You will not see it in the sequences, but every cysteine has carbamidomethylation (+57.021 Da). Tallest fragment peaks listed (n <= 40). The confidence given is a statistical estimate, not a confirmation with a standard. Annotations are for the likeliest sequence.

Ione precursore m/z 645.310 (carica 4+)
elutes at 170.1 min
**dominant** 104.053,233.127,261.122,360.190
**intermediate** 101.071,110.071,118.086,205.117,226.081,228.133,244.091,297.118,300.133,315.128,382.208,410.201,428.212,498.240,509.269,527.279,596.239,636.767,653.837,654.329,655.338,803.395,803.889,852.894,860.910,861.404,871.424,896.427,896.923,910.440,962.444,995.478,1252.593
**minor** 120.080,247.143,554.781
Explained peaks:
  995.478 y9
  498.240 y9²⁺
  554.781 y10²⁺
  654.329 y12²⁺
  803.889 y15²⁺
  861.404 y16²⁺
  896.923 y17²⁺
  962.444 y18²⁺
  244.091 b2
  315.128 b3
  428.212 b4
  527.279 b5
  655.338 b6
  852.894 y16-NH3²⁺
  226.081 b2-H2O
  297.118 b3-H2O
  410.201 b4-H2O
  509.269 b5-H2O
  228.133 internal VQ
  101.071 imm. Q
  104.053 imm. M
  110.071 imm. H
Peptide call: ENALVQMADGNQAQLAMSHLN[+0.9840]GHK [very likely, 90%]
Modified residues: deamidation on N21 | Formula: C106H172N34O37S2 | Theoretical neutral mass: 2577.2064 Da | Intensity explained: 50% | Cleavages seen: 11 of 23 | Protein: Polypyrimidine tract-binding protein 1 (PTBP1, P26599) | Residues whose order the peaks leave open: E1-N2, G10-Q12, A13-Q14, A16-K24

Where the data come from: Biological source: Homo sapiens. Conditions of this sample: strain: K562; material: nuclei; treatment: UV crosslinking; dose: 0.4 J/cm2 UVC; extract: serial poly(A) RNA interactome capture; method: nanoLC-MS/MS Q Exactive Plus, data-dependent; fraction: strong anion exchange pH 8. Protein cleavage by trypsin. These are HCD spectra.